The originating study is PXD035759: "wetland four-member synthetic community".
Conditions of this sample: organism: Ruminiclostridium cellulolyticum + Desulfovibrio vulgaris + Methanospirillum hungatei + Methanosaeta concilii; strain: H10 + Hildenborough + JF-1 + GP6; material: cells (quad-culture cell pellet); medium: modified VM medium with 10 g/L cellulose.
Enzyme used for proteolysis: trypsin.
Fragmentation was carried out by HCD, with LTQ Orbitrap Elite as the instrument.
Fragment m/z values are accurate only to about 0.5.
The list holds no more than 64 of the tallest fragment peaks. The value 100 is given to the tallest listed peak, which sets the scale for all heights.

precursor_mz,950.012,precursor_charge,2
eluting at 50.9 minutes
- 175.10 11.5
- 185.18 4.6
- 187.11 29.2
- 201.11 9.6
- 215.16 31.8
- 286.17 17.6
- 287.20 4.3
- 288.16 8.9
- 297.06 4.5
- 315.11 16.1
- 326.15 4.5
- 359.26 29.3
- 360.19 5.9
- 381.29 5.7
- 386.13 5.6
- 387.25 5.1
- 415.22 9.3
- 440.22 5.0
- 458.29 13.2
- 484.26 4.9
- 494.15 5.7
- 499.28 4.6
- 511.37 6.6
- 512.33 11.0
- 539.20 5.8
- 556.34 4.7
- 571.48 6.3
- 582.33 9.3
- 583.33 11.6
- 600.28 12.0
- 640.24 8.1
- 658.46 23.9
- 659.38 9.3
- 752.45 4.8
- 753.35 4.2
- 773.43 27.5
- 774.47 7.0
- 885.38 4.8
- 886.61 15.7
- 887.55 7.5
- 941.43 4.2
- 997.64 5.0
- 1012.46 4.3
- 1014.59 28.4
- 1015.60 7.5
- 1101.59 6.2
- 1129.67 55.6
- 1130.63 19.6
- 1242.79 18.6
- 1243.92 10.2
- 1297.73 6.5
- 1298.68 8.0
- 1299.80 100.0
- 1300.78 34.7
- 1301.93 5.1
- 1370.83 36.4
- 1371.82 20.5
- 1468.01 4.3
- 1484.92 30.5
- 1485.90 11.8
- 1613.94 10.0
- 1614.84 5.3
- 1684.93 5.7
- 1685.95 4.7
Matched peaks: 175.10: y1 +R, 288.16: y2 +L, 359.26: y3 +A, 458.29: y4 +V, 571.48: y5 +L, 658.46: y6 +S, 773.43: y7 +D, 886.61: y8 +I, 1014.59: y9 +Q, 1129.67: y10 +D, 1242.79: y11 +L, 1299.80: y12 +G, 1370.83: y13 +A, 1484.92: y14 +N, 1613.94: y15 +E, 1684.93: y16 +A, 215.16: b2 +TL, 286.17: b3 +A, 415.22: b4 +E, 600.28: b6 +NA, 885.38: b9 +GLD, 997.64: y9-NH3, 556.34: y10-H2O++, 511.37: b5-H2O, 512.33: b5-NH3, 582.33: b6-H2O, 583.33: b6-NH3, 640.24: b7-NH3, 752.45: b8-H2O, 187.11: a2, 360.19: y3 isotope, 659.38: y6 isotope, 774.47: y7 isotope, 887.55: y8 isotope, 1015.60: y9 isotope, 1130.63: y10 isotope, 1243.92: y11 isotope, 1300.78: y12 isotope, 1371.82: y13 isotope, 1485.90: y14 isotope, 1614.84: y15 isotope, 1685.95: y16 isotope
Candidates:
1. TLAENAGLDQIDSLVALR, very high, 99%
Elemental formula: C81H139N23O29
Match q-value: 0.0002
From protein: Thermosome subunit delta (thsD, F4BSZ0)
Location: 449-466
Taxon: Methanothrix soehngenii
Measured neutral mass: 1898.009 Da
Residues the ladder does not order: T1-L2